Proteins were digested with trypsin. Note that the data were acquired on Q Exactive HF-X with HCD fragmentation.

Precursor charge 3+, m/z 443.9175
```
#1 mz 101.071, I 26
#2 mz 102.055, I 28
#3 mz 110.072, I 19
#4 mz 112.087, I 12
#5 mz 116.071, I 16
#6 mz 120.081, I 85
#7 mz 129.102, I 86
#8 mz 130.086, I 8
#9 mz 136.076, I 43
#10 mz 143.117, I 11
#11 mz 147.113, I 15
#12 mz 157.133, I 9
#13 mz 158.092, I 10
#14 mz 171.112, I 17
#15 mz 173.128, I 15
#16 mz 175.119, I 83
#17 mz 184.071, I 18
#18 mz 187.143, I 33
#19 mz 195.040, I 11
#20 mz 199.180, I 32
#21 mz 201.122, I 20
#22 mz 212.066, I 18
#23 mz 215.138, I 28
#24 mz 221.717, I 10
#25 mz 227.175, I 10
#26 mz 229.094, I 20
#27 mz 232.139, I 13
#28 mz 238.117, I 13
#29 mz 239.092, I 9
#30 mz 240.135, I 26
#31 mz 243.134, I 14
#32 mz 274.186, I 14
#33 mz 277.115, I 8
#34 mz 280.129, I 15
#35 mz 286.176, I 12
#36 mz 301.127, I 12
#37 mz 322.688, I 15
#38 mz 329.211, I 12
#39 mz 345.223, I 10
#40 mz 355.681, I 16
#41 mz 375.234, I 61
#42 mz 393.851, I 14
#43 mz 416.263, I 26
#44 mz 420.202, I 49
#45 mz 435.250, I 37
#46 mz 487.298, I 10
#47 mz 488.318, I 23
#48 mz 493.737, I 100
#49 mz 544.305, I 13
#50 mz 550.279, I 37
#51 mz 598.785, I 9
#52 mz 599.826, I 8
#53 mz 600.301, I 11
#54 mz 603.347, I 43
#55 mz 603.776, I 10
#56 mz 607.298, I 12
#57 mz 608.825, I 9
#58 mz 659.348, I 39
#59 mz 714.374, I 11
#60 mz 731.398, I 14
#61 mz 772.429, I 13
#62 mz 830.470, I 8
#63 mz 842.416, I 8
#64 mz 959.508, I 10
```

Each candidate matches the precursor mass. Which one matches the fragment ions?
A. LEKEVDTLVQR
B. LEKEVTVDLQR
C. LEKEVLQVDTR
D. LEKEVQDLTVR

LEKEVQDLTVR, option D. Counting the matched b and y ions gives 8 for A, 8 for B, 7 for C and 12 for D.

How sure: 0.99
Peak assignments:
175.119  y1
274.186  y2
375.234  y3
488.318  y4
603.347  y5
731.398  y6
830.470  y7
959.508  y8
544.305  y9++
608.825  y10++
243.134  b2
842.416  b7
158.092  y1-NH3
714.374  y6-NH3
599.826  y10-H2O++
215.138  a2
101.071  Imm-Q
102.055  Imm-E
112.087  Imm-R-NH3